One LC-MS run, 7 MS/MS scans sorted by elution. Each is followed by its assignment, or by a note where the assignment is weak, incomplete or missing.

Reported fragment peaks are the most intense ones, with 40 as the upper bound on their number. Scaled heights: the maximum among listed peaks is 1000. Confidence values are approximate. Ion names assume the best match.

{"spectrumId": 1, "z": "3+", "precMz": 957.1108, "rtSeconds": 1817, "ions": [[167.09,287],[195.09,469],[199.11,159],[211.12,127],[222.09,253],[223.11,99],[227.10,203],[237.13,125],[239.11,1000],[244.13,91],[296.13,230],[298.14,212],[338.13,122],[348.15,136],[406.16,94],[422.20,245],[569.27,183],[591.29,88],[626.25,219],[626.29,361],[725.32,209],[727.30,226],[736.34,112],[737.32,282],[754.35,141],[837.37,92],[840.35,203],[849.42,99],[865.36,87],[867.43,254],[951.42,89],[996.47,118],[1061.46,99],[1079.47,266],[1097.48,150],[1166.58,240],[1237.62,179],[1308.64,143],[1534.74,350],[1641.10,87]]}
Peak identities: 239.11: b2+, 195.09: int. HG, 626.29: y5+, 1534.74: y14+, 167.09: int. HG-CO, 737.32: y6-NH3+, 867.43: y7+, 422.20: y3+, 1166.58: y10+, 296.13: b3+, 727.30: b8+, 298.14: int. PEA, 227.10: int. EP, 569.27: y4+, 1237.62: y11+, 199.11: int. EP-CO, 1308.64: y12+, 754.35: y6+, 348.15: y2-NH3+, 211.12: a2+, 237.13: int. HV, 996.47: y8+, 244.13: int. DK
Candidate: THGAASSDHVDKEPEAAGLELQGFGW[+31.9898]K [90%]
Theoretical neutral mass: 2868.3315 Da
Error: -7.3 ppm
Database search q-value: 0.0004
Source protein: Catalase-peroxidase (katG, A5FD11)

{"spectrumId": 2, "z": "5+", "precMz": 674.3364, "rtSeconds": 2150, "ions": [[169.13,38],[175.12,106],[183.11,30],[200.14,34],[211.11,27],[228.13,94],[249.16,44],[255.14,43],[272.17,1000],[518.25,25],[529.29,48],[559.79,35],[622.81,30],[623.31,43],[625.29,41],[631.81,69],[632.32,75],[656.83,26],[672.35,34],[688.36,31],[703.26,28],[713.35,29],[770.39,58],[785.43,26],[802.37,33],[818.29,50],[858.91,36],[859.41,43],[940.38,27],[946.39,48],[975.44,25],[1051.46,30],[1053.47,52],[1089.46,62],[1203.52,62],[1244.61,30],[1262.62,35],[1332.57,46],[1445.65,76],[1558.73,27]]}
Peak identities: 272.17: y2+, 175.12: y1+, 228.13: b2+, 632.32: b12++ isotope, 631.81: b12++, 1089.46: y9+, 623.31: b12-H2O++ isotope, 859.41: y15++ isotope, 255.14: y2-NH3+, 858.91: y15++, 559.79: b10++, 1262.62: b12+, 200.14: a2+, 672.35: b6+, 802.37: y14++, 688.36: b13++, 622.81: b12-H2O++, 1244.61: b12-H2O+, 211.11: b2-NH3+, 785.43: b7+
Candidate: INIGHHLFGESGLYILEGSIKN[+0.9840]GEHTYDPR [75%]

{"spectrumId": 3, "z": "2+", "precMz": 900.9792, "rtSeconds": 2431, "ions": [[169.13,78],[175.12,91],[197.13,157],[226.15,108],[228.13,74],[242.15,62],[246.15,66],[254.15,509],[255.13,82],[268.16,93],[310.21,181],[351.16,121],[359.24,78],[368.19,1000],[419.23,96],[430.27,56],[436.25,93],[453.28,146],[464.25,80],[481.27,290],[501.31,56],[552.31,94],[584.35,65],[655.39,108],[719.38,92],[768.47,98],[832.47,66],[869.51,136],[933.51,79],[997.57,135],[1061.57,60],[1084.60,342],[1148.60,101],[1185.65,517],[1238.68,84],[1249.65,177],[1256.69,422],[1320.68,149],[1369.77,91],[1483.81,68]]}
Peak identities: 368.19: b3+, 1185.65: y12-CH4SO+, 254.15: b2+, 1256.69: y13-CH4SO+, 1084.60: y11-CH4SO+, 481.27: b4+, 1249.65: y12+, 1320.68: y13+, 453.28: a4+, 869.51: y9-CH4SO+, 997.57: y10-CH4SO+, 351.16: b3-NH3+, 226.15: a2+, 655.39: y7-CH4SO+, 1148.60: y11+, 768.47: y8-CH4SO+, 552.31: b5+, 719.38: y7+, 175.12: y1+, 1369.77: y14-CH4SO+, 464.25: b4-NH3+, 933.51: y9+, 359.24: y3+, 228.13: int. NL, 1483.81: y15-CH4SO+, 832.47: y8+, 246.15: y2+, 584.35: y6-CH4SO+, 1061.57: y10+, 501.31: y5+, 430.27: y4+
Candidate: [+26.0157]-INNLATSQTLAM[+15.9949]AALAR [85%]
Theoretical neutral mass: 1799.9564 Da
Error: -6.9 ppm
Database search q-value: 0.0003
Source protein: Aminotransferase (Fjoh_1747, A5FJ40)

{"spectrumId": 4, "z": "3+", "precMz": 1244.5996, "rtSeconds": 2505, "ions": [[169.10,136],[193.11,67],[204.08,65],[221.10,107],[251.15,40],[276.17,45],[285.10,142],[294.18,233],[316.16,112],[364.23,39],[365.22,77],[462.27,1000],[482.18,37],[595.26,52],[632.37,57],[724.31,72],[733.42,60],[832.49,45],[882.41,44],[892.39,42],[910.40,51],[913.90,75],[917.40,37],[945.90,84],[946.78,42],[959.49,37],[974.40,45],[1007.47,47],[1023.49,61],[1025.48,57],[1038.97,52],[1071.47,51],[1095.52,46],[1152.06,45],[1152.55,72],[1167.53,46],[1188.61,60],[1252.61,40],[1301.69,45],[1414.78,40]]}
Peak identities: 462.27: y4+, 294.18: y2+, 169.10: int. PA, 316.16: int. PAF, 945.90: b16++, 365.22: y3+, 1188.61: y12-CH4SO+, 733.42: y7+, 632.37: y6+, 832.49: y8+, 1301.69: y13-CH4SO+, 276.17: y2-H2O+, 974.40: b8+, 1252.61: y12+, 251.15: int. IH, 1414.78: y14-CH4SO+, 364.23: int. IHL
Candidate: HM[+31.9898]MNLESVITYEGTHDIHLLITGM[+15.9949]DVTGIPAFK [20%] or HMM[+31.9898]NLESVITYEGTHDIHLLITGM[+15.9949]DVTGIPAFK [20%]

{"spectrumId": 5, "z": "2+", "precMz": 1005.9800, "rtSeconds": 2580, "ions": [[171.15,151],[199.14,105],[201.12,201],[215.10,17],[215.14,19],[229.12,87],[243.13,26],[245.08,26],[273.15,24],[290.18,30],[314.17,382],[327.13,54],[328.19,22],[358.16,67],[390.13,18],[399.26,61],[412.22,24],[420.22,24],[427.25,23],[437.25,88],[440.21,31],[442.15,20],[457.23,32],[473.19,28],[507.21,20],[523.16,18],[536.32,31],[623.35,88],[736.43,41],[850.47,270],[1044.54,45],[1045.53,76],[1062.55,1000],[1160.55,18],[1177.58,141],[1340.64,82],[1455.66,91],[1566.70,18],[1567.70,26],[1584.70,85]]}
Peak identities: 1062.55: y9+, 314.17: b3+, 850.47: y7+, 201.12: int. LS, 171.15: a2+, 1177.58: y10+, 199.14: b2+, 1455.66: y12+, 437.25: y3+, 623.35: y5+, 229.12: int. DI, 1584.70: y13+, 1340.64: y11+, 1045.53: y9-NH3+, 358.16: int. DIE, 399.26: a4+, 327.13: int. PDN, 1044.54: y9-H2O+, 736.43: y6+, 457.23: int. VDIE, 536.32: y4+, 440.21: int. PDNL, 290.18: y2+, 473.19: int. DIED, 245.08: int. ED, 243.13: int. IE, 1567.70: y13-H2O+ isotope, 273.15: y2-NH3+, 420.22: y3-NH3+, 427.25: b4+, 328.19: int. VDI, 442.15: int. DPDN, 215.14: int. IE-CO, 1160.55: y10-NH3+, 523.16: int. EDYD, 1566.70: y13-H2O+, 215.10: int. VD
Candidate: VVDIEDYDPDNLSVFSR[+28.0313] [90%]
Theoretical neutral mass: 2009.9582 Da
Error: -6.3 ppm
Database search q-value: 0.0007
Source protein: Nicotinate-nucleotide adenylyltransferase (Fjoh_2441, A5FH54)

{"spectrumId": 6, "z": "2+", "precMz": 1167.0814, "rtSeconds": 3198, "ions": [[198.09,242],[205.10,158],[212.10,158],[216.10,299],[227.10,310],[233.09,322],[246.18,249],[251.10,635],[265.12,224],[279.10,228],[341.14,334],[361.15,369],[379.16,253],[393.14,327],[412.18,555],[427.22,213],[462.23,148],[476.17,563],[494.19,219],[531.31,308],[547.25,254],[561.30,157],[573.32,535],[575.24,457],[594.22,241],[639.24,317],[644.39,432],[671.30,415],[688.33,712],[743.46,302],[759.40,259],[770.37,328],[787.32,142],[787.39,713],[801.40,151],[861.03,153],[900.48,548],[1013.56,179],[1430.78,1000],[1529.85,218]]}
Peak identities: 1430.78: y13+, 688.33: int. PENAYL, 251.10: a2+, 476.17: b4-H2O+, 412.18: int. TYF, 575.24: int. PENAY, 644.39: y6+, 361.15: int. YNT-H2O, 341.14: int. PEN, 393.14: b3+, 639.24: b5-H2O+, 531.31: y5+, 743.46: y7+, 379.16: int. YNT, 246.18: y2+, 279.10: b2+, 494.19: b4+, 1529.85: y14+, 462.23: int. NAYL
Candidate: N[+0.9840]YNTYFVPENAYLVIIGDVK [85%]
Theoretical neutral mass: 2332.1627 Da
Error: -6.2 ppm
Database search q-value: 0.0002
Source protein: Peptidase subfamily M16B-like protein (Fjoh_1543, A5FJP3)

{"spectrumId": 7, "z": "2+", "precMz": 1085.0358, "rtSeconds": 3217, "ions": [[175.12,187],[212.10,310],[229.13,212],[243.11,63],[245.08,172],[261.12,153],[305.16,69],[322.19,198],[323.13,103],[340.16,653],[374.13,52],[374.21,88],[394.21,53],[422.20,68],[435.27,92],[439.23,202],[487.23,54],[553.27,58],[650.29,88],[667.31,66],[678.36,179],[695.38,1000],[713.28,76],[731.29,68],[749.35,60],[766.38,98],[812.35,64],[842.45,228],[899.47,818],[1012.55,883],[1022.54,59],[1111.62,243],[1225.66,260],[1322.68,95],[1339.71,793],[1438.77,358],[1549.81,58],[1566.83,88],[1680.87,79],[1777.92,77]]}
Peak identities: 695.38: y5+, 1012.55: y8+, 899.47: y7+, 1339.71: y11+, 340.16: int. PNQ, 1438.77: y12+, 212.10: int. PN, 1225.66: y10+, 1111.62: y9+, 842.45: y6+, 439.23: int. PNQV, 322.19: y2+, 175.12: y1+, 678.36: y5-NH3+, 245.08: b2+, 261.12: int. PY, 1322.68: y11-NH3+, 435.27: y3+, 374.21: int. PYI, 1566.83: y13+, 1680.87: y14+, 1777.92: y15+, 713.28: b6-H2O+, 305.16: y2-NH3+, 731.29: b6+, 667.31: int. PNQVNN, 812.35: b7-H2O+, 243.11: int. NQ, 1549.81: y13-NH3+, 553.27: int. PNQVN, 487.23: int. FPNQ, 374.13: b3-H2O+
Candidate: [+42.0106]-SDFPNQVNNVLGFPYIFR [70%]

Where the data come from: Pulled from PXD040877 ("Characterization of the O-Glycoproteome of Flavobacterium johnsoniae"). Sample organism: Flavobacterium johnsoniae UW101. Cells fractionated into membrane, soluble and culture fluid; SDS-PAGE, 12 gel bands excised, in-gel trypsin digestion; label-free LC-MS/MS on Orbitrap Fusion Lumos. The proteins underwent trypsin digestion. The peptides were measured on Orbitrap Fusion Lumos.